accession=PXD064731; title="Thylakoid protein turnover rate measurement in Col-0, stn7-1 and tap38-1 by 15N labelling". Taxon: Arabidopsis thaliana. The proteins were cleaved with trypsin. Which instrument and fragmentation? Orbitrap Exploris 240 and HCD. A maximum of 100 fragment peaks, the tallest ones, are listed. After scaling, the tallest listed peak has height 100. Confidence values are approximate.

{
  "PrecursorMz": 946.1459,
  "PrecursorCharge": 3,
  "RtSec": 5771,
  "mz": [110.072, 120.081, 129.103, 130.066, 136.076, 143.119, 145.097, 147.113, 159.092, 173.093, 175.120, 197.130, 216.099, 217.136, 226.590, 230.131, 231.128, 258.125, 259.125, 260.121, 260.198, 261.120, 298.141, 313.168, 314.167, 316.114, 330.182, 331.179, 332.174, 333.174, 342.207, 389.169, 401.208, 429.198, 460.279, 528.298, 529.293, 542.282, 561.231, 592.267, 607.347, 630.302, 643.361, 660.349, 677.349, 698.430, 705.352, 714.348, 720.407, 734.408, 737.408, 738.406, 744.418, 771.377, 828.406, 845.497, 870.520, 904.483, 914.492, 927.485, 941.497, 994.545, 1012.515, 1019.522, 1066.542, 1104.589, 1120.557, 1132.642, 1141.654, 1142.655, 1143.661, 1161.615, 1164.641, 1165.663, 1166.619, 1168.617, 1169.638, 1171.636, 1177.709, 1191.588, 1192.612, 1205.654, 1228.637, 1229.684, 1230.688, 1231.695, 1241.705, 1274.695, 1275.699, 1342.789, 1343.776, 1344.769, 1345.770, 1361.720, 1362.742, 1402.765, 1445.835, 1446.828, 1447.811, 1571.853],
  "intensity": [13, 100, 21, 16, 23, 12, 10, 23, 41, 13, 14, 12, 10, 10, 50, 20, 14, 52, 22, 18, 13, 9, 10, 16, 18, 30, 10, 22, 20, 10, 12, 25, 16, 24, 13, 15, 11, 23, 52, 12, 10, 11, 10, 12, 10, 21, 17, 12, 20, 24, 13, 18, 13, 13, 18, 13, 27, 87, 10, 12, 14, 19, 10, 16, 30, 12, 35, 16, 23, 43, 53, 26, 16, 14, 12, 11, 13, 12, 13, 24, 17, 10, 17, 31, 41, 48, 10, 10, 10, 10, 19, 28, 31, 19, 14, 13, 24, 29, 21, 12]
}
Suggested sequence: AEDLLYPGGSFDPLGLATDPEAFAELK 99%
PTMs: none; Elemental formula: C130H194N28O43; Precursor error: +10.7 ppm; Cleavages seen: 14 of 26; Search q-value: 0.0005; Observed mass: 2835.416 Da; Termini: one end was not made by the enzyme
Peak annotations: 120.081 [imm F], 129.103 [y1-H2O], 136.076 [imm Y], 147.113 [y1], 173.093 [a2], 260.198 [y2], 298.141 [PEA internal], 316.114 [b3], 331.179 [y6-NH3++], 401.208 [a4], 429.198 [b4], 460.279 [y4], 542.282 [b5], 561.231 [PGGSFD internal], 607.347 [y5], 677.349 [a6], 705.352 [b6], 904.483 [y8], 1019.522 [y9], 1066.542 [y21++], 1120.557 [y10], 1191.588 [y11], 1361.720 [y13], 1571.853 [y15]